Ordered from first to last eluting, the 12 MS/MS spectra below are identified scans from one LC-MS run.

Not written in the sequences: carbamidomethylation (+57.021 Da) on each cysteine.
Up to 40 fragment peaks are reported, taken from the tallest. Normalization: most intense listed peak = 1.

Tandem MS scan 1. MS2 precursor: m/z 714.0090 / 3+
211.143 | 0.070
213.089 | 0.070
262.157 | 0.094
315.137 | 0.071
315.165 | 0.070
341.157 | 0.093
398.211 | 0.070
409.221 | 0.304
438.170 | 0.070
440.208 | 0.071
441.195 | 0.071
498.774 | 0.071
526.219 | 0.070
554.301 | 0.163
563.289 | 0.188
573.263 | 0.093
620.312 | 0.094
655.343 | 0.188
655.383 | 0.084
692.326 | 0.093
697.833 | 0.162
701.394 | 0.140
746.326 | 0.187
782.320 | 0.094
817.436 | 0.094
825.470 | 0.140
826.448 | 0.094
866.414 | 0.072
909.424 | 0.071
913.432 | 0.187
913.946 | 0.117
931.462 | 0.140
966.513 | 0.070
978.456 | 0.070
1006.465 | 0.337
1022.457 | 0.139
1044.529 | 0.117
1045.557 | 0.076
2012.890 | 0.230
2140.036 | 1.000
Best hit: KGESQTDIEITREEDFSR, 0.90
Neutral mass: 2139.005 Da
Annotation: 315.165 [b3+]; 409.221 [y3+]; 746.326 [b7+]; 782.320 [y6+]; 866.414 [b15++]; 913.432 [y15++]; 1006.465 [y17++]; 1022.457 [y8-NH3+]

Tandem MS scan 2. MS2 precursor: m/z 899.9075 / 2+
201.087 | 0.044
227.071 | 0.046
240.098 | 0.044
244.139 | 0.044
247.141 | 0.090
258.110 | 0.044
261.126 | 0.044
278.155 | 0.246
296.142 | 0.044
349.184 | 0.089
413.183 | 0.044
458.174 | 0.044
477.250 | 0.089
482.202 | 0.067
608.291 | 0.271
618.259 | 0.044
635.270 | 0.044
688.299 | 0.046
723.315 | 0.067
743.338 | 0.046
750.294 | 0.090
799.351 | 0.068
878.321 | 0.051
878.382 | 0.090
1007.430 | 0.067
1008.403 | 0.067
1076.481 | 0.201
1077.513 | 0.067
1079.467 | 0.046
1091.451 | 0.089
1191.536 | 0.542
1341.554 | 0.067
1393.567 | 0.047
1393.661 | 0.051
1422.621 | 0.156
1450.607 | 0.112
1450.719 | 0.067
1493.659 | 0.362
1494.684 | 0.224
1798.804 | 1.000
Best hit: LAEQAERYDDMAGAMK, 0.90
Neutral mass: 1797.800 Da
Annotation: 261.126 [y2-NH3+]; 278.155 [y2+]; 349.184 [y3+]; 477.250 [y5+]; 608.291 [y6+]; 635.270 [y11-NH3++]; 688.299 [b12-H2O++]; 723.315 [y7+]; 743.338 [y13++]; 1076.481 [b9+]; 1191.536 [b10+]; 1450.607 [b13+]; 1798.804 [prec+]

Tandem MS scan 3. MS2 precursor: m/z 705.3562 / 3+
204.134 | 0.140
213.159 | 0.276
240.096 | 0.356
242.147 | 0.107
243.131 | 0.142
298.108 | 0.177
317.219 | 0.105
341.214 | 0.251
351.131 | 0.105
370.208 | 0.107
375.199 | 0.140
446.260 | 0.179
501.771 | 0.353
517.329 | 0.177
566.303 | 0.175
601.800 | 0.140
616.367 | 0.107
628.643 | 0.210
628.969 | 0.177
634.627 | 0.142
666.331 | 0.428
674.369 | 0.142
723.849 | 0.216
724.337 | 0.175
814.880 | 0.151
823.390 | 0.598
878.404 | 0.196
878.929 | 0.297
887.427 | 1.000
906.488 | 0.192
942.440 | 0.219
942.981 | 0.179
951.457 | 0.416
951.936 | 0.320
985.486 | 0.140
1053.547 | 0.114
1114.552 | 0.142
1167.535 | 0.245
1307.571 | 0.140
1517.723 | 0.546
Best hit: VLQQQADEAEERAETLQR, 0.90
Neutral mass: 2113.047 Da
Annotation: 213.159 [b2+]; 341.214 [b3+]; 370.208 [internal LQQ]; 501.771 [y8++]; 601.800 [y10++]; 666.331 [y11++]; 723.849 [y12++]; 814.880 [y14-NH3++]; 823.390 [y14++]; 878.404 [y15-H2O++]; 887.427 [y15++]; 942.440 [y16-H2O++]; 951.457 [y16++]; 1114.552 [y9-NH3+]; 1517.723 [y13+]

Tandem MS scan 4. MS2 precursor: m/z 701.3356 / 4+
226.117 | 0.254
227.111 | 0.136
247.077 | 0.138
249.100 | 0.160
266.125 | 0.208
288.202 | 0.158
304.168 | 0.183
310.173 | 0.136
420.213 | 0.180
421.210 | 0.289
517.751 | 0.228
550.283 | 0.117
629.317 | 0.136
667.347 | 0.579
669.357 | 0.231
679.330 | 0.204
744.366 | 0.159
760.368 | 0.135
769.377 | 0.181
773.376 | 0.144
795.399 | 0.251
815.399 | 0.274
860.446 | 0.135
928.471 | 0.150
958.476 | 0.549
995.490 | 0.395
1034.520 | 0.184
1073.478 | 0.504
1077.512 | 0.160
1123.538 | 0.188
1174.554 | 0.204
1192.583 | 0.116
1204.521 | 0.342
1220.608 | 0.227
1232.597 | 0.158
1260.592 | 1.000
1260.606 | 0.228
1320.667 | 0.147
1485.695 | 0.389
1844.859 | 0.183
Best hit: HQSEIRPGEPEPQIMDYQTQQYK, 0.99
Neutral mass: 2801.313 Da
Annotation: 226.117 [internal PQ]; 249.100 [b2-NH3+]; 266.125 [b2+]; 310.173 [y2+]; 421.210 [y3-NH3+]; 517.751 [b9++]; 667.347 [y5+]; 679.330 [b12++]; 795.399 [y6+]; 958.476 [y7+]; 1034.520 [b9+]; 1073.478 [y8+]; 1174.554 [b20-NH3++]; 1204.521 [y9+]; 1232.597 [a11+]; 1260.592 [b11+]; 1485.695 [b13+]; 1844.859 [b16+]

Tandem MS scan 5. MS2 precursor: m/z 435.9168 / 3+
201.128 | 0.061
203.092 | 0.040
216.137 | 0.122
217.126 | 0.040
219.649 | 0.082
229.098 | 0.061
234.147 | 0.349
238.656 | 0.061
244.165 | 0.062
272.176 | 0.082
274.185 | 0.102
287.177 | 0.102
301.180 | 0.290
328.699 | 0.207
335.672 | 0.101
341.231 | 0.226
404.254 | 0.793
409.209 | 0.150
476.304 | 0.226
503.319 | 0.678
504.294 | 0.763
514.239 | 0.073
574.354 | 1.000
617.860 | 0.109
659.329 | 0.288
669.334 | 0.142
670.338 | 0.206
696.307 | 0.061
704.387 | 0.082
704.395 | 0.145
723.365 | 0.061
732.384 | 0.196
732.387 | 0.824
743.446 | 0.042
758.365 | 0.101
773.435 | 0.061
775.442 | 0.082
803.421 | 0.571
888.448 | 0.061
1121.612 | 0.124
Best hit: AIRYPMAVGLSK, 0.99
Neutral mass: 1304.729 Da
Annotation: 216.137 [y2-H2O+]; 234.147 [y2+]; 301.180 [b5++]; 341.231 [b3+]; 404.254 [y4+]; 503.319 [y5+]; 504.294 [b4+]; 574.354 [y6+]; 617.860 [y11++]; 704.395 [a6+]; 732.387 [b6+]; 803.421 [b7+]; 1121.612 [y10+]

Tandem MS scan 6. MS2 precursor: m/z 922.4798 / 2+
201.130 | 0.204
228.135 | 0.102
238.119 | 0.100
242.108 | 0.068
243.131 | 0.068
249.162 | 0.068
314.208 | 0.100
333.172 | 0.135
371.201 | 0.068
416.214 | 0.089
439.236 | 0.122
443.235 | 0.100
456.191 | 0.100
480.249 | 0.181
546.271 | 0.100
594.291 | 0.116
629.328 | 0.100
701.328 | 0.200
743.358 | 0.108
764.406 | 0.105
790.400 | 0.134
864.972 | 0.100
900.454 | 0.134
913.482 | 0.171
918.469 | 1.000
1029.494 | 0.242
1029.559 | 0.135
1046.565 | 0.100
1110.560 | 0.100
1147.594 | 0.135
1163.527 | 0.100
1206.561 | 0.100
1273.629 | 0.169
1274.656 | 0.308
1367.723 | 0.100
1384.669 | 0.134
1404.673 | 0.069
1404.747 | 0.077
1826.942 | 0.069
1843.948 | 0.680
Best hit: TVIEQGGLQPGGLNFDAK, 0.90
Neutral mass: 1842.945 Da
Annotation: 228.135 [internal GGL]; 314.208 [b3+]; 333.172 [y3+]; 480.249 [y4+]; 594.291 [y5+]; 764.406 [y7+]; 900.454 [y9-H2O+]; 913.482 [prec-H2O++]; 918.469 [y9+]; 1029.494 [y10-NH3+]; 1273.629 [y13+]; 1384.669 [y14-NH3+]; 1843.948 [prec+]

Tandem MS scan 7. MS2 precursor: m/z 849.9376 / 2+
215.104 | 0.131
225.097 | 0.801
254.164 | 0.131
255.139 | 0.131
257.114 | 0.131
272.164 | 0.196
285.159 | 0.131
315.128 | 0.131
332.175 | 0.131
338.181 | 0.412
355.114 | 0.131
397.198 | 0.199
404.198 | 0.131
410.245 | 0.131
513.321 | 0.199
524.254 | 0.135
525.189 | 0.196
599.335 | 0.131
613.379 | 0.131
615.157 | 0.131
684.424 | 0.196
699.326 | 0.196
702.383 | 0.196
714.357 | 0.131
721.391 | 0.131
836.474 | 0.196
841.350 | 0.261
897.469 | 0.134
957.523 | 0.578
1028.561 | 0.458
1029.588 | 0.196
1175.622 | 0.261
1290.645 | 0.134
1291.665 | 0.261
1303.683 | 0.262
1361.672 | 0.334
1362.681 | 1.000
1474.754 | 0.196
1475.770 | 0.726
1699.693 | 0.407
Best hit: SHIADFAPEVAWVTR, 0.90
Neutral mass: 1697.861 Da
Annotation: 225.097 [b2+]; 338.181 [b3+]; 524.254 [b5+]; 957.523 [y8+]; 1028.561 [y9+]; 1175.622 [y10+]; 1290.645 [y11+]; 1361.672 [y12+]; 1474.754 [y13+]

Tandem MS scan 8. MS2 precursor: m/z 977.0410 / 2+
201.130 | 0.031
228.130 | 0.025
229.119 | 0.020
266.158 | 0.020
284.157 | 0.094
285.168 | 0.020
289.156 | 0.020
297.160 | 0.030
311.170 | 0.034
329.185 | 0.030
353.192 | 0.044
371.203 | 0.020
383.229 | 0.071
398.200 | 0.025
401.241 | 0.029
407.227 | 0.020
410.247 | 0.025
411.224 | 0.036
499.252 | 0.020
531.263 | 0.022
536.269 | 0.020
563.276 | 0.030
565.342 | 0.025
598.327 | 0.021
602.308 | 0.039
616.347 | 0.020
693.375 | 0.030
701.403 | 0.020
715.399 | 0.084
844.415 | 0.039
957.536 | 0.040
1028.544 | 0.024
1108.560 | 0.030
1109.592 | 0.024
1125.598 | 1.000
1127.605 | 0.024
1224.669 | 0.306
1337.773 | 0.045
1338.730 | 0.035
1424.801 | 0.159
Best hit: ISTVQSIVPALELANQNR, 0.99
Neutral mass: 1952.067 Da
Annotation: 284.157 [b3-H2O+]; 289.156 [y2+]; 383.229 [b4-H2O+]; 401.241 [b4+]; 411.224 [internal PALE]; 531.263 [y4+]; 598.327 [b6-H2O+]; 602.308 [y5+]; 844.415 [y7+]; 1028.544 [y9+]; 1108.560 [y10-NH3+]; 1125.598 [y10+]; 1224.669 [y11+]; 1337.773 [y12+]; 1424.801 [y13+]

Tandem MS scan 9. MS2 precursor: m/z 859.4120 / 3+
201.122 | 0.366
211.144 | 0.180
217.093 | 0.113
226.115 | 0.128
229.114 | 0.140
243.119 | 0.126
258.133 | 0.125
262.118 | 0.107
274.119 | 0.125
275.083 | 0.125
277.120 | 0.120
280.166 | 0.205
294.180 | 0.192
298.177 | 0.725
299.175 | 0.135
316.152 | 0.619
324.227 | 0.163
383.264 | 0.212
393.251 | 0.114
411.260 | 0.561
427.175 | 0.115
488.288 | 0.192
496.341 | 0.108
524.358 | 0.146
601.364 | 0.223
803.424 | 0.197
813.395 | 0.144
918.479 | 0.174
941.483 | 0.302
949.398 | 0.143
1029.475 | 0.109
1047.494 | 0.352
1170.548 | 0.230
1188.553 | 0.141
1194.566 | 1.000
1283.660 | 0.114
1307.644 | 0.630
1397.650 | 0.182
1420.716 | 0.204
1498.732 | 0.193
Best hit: SLDLFNCEVTNLNDYRDNVFK, 0.90
Neutral mass: 2575.214 Da
Annotation: 201.122 [b2+]; 294.180 [y2+]; 316.152 [b3+]; 393.251 [y3+]; 941.483 [y7+]; 1170.548 [y9+]; 1188.553 [y19++]; 1283.660 [y10+]; 1498.732 [y12+]

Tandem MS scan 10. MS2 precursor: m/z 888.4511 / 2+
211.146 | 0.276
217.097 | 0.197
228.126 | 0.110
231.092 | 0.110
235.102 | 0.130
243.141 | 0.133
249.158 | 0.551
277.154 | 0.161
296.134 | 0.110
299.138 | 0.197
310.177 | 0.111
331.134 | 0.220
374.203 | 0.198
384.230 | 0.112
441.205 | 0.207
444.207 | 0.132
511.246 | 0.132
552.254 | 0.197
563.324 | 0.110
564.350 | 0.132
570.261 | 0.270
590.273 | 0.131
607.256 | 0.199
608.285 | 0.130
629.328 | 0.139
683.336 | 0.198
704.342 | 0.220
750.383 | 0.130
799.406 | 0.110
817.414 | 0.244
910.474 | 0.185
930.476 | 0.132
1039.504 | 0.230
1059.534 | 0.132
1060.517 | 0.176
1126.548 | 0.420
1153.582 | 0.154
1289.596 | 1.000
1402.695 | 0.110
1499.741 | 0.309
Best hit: YLPIYSENIIEMYK, 0.99
Neutral mass: 1774.888 Da
Annotation: 211.146 [internal LP]; 249.158 [a2+]; 277.154 [b2+]; 310.177 [y2+]; 374.203 [b3+]; 444.207 [internal SENI]; 511.246 [y8-H2O++]; 552.254 [y4-H2O+]; 570.261 [y4+]; 683.336 [y5+]; 750.383 [y12++]; 910.474 [y7+]; 1039.504 [y8+]; 1126.548 [y9+]; 1289.596 [y10+]; 1402.695 [y11+]; 1499.741 [y12+]

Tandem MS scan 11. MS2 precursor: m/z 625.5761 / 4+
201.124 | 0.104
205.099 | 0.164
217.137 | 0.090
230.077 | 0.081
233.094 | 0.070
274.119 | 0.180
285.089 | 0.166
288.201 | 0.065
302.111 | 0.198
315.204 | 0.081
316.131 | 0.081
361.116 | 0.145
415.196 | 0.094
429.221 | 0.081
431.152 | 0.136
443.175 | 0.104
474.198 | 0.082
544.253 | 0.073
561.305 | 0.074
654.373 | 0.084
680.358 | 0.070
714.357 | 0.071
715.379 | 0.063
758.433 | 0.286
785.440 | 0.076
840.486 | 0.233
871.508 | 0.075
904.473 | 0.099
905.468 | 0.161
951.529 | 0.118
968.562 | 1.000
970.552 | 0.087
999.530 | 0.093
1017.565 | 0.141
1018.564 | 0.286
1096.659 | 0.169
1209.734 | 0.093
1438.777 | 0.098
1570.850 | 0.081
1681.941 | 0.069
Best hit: TVWDWELMNDIKPIWTRPAK, 0.90
Neutral mass: 2498.275 Da
Annotation: 201.124 [b2+]; 315.204 [y3+]; 361.116 [internal MND]; 431.152 [internal DWE]; 474.198 [internal LMND]; 654.373 [y11-NH3++]; 758.433 [y6+]; 785.440 [y13++]; 871.508 [y7+]; 951.529 [y8-NH3+]; 968.562 [y8+]; 999.530 [y16++]; 1096.659 [y9+]; 1209.734 [y10+]

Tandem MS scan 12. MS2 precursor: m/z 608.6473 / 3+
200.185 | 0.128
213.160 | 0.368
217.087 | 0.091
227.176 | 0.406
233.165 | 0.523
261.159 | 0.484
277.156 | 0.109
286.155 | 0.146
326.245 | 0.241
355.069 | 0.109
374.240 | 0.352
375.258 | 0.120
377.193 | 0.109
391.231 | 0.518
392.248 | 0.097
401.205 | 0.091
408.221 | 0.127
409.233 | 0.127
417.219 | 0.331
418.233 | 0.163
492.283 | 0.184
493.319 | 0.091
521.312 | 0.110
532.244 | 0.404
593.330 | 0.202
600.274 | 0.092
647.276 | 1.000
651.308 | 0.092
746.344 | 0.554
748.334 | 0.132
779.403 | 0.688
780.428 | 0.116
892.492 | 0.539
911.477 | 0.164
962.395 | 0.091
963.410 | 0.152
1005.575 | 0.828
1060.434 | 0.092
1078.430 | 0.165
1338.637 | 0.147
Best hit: ILFIFIDSEVDDNQR, 0.90
Neutral mass: 1822.920 Da
Annotation: 227.176 [b2+]; 286.155 [y2-NH3+]; 374.240 [b3+]; 417.219 [y3+]; 521.312 [internal LFIF]; 532.244 [y4+]; 647.276 [y5+]; 746.344 [y6+]; 1060.434 [y9-NH3+]

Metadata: The sample derives from Oncorhynchus mykiss. Proteins were proteolysed with trypsin. Spectra were acquired on TripleTOF 5600.